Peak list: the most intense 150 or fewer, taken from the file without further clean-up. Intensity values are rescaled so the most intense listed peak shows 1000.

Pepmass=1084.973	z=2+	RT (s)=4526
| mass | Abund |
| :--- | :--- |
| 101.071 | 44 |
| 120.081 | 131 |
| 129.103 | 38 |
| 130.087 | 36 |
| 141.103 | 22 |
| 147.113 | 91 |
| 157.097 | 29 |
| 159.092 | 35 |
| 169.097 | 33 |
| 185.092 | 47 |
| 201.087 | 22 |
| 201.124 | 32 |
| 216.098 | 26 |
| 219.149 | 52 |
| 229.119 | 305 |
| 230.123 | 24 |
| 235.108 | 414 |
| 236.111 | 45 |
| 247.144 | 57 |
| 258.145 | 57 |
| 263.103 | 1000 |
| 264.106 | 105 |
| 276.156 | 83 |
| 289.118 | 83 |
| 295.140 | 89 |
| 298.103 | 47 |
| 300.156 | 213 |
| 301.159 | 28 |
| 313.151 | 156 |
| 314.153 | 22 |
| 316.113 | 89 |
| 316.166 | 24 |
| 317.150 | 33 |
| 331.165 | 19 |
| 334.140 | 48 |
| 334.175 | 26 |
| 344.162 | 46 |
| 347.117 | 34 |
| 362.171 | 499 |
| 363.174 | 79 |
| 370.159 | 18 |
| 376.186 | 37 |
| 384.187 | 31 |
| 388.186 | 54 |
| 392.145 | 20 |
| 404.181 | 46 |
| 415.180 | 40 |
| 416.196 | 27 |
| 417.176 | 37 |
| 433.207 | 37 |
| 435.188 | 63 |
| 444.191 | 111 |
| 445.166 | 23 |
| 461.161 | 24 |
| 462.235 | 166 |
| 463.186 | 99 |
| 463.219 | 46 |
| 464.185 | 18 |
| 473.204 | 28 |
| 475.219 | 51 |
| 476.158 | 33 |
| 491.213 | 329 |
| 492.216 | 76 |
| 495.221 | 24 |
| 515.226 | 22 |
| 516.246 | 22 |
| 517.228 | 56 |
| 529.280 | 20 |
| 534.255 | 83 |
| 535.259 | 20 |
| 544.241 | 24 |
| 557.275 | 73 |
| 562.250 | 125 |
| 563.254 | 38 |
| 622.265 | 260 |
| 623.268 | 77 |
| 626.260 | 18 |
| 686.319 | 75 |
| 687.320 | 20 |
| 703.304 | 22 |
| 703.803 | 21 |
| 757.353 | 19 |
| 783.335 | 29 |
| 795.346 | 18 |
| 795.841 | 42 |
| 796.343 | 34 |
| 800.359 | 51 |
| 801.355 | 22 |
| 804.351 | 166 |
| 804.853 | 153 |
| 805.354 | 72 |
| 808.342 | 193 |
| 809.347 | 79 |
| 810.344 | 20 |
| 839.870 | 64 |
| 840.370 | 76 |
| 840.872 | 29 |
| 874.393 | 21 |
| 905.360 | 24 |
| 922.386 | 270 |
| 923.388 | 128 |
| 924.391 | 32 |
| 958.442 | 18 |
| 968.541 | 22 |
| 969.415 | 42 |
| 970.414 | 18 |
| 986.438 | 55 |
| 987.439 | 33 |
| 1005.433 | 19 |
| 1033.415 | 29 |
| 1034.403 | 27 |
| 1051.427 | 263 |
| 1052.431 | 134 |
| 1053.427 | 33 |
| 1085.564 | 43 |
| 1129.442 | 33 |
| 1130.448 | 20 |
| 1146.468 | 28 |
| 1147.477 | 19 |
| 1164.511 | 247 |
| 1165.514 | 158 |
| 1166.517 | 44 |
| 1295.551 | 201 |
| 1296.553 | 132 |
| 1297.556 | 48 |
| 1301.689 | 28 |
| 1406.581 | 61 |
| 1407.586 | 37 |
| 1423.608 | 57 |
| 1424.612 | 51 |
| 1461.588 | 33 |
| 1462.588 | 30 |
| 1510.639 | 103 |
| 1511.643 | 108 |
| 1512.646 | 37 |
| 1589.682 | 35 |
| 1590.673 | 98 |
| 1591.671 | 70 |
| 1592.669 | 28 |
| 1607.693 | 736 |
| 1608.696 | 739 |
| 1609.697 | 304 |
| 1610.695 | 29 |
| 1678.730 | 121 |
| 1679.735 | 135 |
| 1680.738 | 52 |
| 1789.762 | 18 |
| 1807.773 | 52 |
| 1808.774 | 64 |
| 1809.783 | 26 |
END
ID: DFVEAPSQMLENWC[Carbamidomethyl]WEK
Conf.: secure
Bond coverage: 15 of 16
Observed mass: 2167.931 Da
Order not fixed by the main ion series: D1-F2
Matched peaks: 147.11 is y1, 276.16 is y2, 462.24 is y3, 622.27 is y4, 808.34 is y5, 922.39 is y6, 1051.43 is y7, 1164.51 is y8, 1295.55 is y9, 1423.61 is y10, 1510.64 is y11, 1607.69 is y12, 804.35 is y12^2, 1678.73 is y13, 839.87 is y13^2, 1807.77 is y14, 263.10 is b2, 362.17 is b3, 491.21 is b4, 562.25 is b5, 874.39 is b8, 1005.43 is b9, 129.10 is y1-18, 130.09 is y1-17, 258.15 is y2-18, 905.36 is y6-17, 1033.42 is y7-18, 1034.40 is y7-17, 1406.58 is y10-17, 703.30 is y10-18^2, 1589.68 is y12-18, 1590.67 is y12-17, 795.35 is y12-18^2, 795.84 is y12-17^2, 1789.76 is y14-18, 344.16 is b3-18, 473.20 is b4-18, 544.24 is b5-18, 235.11 is a2, 334.18 is a3, 463.22 is a4, 534.26 is a5, 141.10 is int AP-28, 157.10 is int PS-28, 169.10 is int AP, 185.09 is int PS, 201.09 is int EA, 201.12 is int VE-28, 216.10 is int SQ, 219.15 is int FV-28, 229.12 is int VE, 247.14 is int FV, 295.14 is int PSQ-18, 300.16 is int VEA, 313.15 is int PSQ, 347.12 is int WC[Carbamidomethyl], 376.19 is int FVE, 384.19 is int APSQ, 444.19 is int PSQM, 461.16 is int NWC[Carbamidomethyl], 476.16 is int C[Carbamidomethyl]WE, 557.28 is int PSQML, 686.32 is int PSQMLE, 101.07 is Q immonium, 120.08 is F immonium, 159.09 is W immonium, 230.12 is int VE iso1, 236.11 is a2 iso1, 264.11 is b2 iso1, 301.16 is int VEA iso1, 314.15 is int PSQ iso1, 363.17 is b3 iso1, 492.22 is b4 iso1, 535.26 is a5 iso1, 563.25 is b5 iso1, 623.27 is y4 iso1, 687.32 is int PSQMLE iso1, 703.80 is y10-18^2 iso1, 796.34 is y12-17^2 iso1, 804.85 is y12^2 iso1, 805.35 is y12^2 iso2, 809.35 is y5 iso1, 810.34 is y5 iso2, 840.37 is y13^2 iso1, 840.87 is y13^2 iso2, 923.39 is y6 iso1, 924.39 is y6 iso2, 1052.43 is y7 iso1, 1053.43 is y7 iso2, 1165.51 is y8 iso1, 1166.52 is y8 iso2, 1296.55 is y9 iso1, 1297.56 is y9 iso2, 1407.59 is y10-17 iso1, 1424.61 is y10 iso1, 1511.64 is y11 iso1, 1512.65 is y11 iso2, 1591.67 is y12-17 iso1, 1592.67 is y12-17 iso2, 1608.70 is y12 iso1, 1609.70 is y12 iso2, 1610.70 is y12 iso3, 1679.74 is y13 iso1, 1680.74 is y13 iso2, 1808.77 is y14 iso1, 1809.78 is y14 iso2

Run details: Enzyme used for proteolysis: trypsin. MS used: Q Exactive HF.